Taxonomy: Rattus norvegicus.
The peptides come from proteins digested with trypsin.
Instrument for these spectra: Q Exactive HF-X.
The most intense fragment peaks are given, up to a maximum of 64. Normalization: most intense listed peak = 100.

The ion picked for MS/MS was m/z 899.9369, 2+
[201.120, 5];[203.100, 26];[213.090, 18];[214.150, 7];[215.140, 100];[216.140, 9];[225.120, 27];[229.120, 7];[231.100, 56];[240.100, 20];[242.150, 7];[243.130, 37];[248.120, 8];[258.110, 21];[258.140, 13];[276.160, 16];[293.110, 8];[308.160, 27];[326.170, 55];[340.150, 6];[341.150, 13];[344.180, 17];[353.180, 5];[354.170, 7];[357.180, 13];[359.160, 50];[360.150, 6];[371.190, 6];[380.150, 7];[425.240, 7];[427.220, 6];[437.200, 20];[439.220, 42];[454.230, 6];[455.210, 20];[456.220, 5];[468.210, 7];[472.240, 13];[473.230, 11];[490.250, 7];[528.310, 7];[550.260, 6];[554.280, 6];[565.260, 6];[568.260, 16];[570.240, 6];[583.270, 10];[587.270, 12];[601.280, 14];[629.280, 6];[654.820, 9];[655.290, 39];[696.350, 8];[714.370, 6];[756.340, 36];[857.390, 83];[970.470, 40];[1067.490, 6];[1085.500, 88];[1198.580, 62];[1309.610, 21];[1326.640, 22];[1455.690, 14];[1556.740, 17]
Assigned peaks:
- a_2, 215.140
- b_2-H2O, 225.120
- internal LD, 229.120
- internal QL, 242.150
- b_2, 243.130
- internal EQ, 258.110
- y_2-H2O, 258.140
- y_2, 276.160
- b_3-H2O, 326.170
- b_3, 344.180
- internal EQL-H2O, 353.180
- internal EQL, 371.190
- y_3, 439.220
- b_4-H2O, 455.210
- internal ITEQ, 472.240
- b_4, 473.230
- y_4-H2O, 550.260
- y_4, 568.260
- b_5-H2O, 583.270
- b_5, 601.280
- y_11-H2O^2, 654.820
- y_5, 655.290
- b_6-H2O, 696.350
- b_6, 714.370
- y_6, 756.340
- y_7, 857.390
- y_8, 970.470
- y_9-H2O, 1067.490
- y_9, 1085.500
- y_10, 1198.580
- y_11-NH3, 1309.610
- y_11, 1326.640
- y_12, 1455.690
- y_13, 1556.740
Call: EITEQLDITTSEYEK
Assignment confidence: 0.99
Also possible: n/a
Theoretical neutral mass: 1797.8520 Da | Precursor error: +4.0 ppm | Matched intensity: 70% | Cleavages seen: 12 of 14 | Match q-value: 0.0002 | Cleavage: one end was not made by the enzyme